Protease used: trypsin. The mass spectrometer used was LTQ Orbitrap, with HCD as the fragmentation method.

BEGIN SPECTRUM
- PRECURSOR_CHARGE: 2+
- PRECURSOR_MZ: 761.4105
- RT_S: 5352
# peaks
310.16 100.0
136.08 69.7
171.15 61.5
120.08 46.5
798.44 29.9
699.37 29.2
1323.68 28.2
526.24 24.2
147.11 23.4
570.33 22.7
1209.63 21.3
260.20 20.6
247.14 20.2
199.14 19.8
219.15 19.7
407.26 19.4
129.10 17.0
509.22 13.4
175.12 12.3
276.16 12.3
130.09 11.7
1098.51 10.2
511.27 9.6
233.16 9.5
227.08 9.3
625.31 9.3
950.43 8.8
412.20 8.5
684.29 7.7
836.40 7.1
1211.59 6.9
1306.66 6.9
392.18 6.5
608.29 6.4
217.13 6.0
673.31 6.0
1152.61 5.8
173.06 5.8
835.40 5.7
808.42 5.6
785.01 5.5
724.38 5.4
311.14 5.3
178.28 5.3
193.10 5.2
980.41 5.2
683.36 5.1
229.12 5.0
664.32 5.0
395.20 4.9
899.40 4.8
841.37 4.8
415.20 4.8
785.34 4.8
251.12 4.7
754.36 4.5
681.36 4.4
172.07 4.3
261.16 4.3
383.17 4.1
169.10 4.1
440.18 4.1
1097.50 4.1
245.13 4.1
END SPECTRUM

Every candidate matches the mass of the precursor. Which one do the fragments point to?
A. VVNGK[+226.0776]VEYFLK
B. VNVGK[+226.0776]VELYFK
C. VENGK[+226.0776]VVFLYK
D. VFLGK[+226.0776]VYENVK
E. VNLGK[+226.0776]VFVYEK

Choose A, VVNGK[+226.0776]VEYFLK.

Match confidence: 0.90
Peak labels:
m/z 147.11: y1
m/z 260.20: y2
m/z 407.26: y3
m/z 570.33: y4
m/z 699.37: y5
m/z 798.44: y6
m/z 1152.61: y7
m/z 1209.63: y8
m/z 1323.68: y9
m/z 199.14: b2
m/z 724.38: b5
m/z 129.10: y1-H2O
m/z 130.09: y1-NH3
m/z 681.36: y5-H2O
m/z 1306.66: y9-NH3
m/z 171.15: a2
m/z 172.07: int NG
m/z 229.12: int VE
m/z 233.16: int FL-CO
m/z 261.16: int FL
m/z 311.14: int YF
m/z 392.18: int VEY
m/z 412.20: int GK[+226.0776]
m/z 440.18: int EYF
m/z 511.27: int GK[+226.0776]V
m/z 526.24: int NGK[+226.0776]
m/z 625.31: int VNGK[+226.0776]
m/z 120.08: immonium F
m/z 136.08: immonium Y